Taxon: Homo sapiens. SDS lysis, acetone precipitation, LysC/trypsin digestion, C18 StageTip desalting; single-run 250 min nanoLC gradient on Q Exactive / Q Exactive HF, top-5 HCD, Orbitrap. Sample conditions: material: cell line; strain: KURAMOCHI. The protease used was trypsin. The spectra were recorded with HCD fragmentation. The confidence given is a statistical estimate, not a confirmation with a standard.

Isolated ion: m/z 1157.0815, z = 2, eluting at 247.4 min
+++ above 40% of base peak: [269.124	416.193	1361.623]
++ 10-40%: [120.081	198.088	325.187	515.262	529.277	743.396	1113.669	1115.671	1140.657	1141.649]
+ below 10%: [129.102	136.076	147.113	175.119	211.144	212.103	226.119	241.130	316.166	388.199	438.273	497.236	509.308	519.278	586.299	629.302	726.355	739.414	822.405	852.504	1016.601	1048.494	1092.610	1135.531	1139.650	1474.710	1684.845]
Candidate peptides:
1. (+43.01)-GPAFVNPLIPESPEEEELFR: very high, 99%
Calculated monoisotopic mass: 2312.1325 Da
Mass error: +6.9 ppm
From protein: Acyl-coenzyme A thioesterase 9, mitochondrial (ACOT9, Q9Y305)
Protein positions: 212-231
Peak assignments: 120.08 (imm. F), 175.12 (y1), 198.09 (b2), 211.14 (int(PL)), 212.10 (int(NP)), 241.13 (a3), 269.12 (b3), 316.17 (int(PAF)), 325.19 (int(NPL)), 388.20 (a4), 416.19 (b4), 438.27 (int(NPLI)), 515.26 (b5), 529.28 (int(PAFVN)), 629.30 (b6), 726.36 (b7), 822.41 (y6), 1048.49 (y8), 1135.53 (y9), 1361.62 (y11), 1474.71 (y12), 1684.85 (y14)